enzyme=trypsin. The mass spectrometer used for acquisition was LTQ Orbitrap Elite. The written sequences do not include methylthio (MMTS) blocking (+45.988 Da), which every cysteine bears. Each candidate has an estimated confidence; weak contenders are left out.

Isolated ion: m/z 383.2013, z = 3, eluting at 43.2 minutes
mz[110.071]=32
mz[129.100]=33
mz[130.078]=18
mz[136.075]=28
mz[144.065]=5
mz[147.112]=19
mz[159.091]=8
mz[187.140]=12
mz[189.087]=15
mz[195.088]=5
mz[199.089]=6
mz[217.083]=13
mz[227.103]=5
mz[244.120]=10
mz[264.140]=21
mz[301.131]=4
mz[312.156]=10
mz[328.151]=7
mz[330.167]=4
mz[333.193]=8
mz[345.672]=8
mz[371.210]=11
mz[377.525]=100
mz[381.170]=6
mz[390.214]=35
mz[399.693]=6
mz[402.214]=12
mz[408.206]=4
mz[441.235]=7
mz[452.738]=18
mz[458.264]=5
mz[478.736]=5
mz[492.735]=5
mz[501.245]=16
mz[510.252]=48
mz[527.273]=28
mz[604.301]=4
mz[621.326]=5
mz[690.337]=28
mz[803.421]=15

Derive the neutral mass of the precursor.
Result 1146.582 Da; calc: (m/z − 1.00728) × 3.

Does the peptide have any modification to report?
No.

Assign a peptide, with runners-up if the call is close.
KDTLYHGWK (99%)

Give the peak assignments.
147.112 y1
333.193 y2
390.214 y3
527.273 y4
264.140 y4^2
690.337 y5
345.672 y5^2
803.421 y6
402.214 y6^2
452.738 y7^2
510.252 y8^2
458.264 b4
621.326 b5
408.206 b7^2
501.245 b8^2
227.103 b2-NH3
328.151 b3-NH3
441.235 b4-NH3
604.301 b5-NH3
399.693 b7-NH3^2
492.735 b8-NH3^2
377.525 precursor-NH3^3
189.087 DT-CO internal
195.088 HG internal
217.083 DT internal
301.131 YH internal
312.156 DTL-H2O internal
330.167 DTL internal
381.170 HGW internal
110.071 immonium H
136.075 immonium Y
159.091 immonium W

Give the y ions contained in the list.
y1, y2, y3, y4, y5, y6, y7 and y8.

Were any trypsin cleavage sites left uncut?
The enzyme failed to cut after K1, giving a count of 1.

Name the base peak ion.
At m/z 377.525 the ion is precursor-NH3^3, which denotes the whole peptide after loss of ammonia.

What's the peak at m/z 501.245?
Ion: b8^2. m/z: 501.245. Corresponds to the first 8 residues (KDTLYHGW), charge 2+.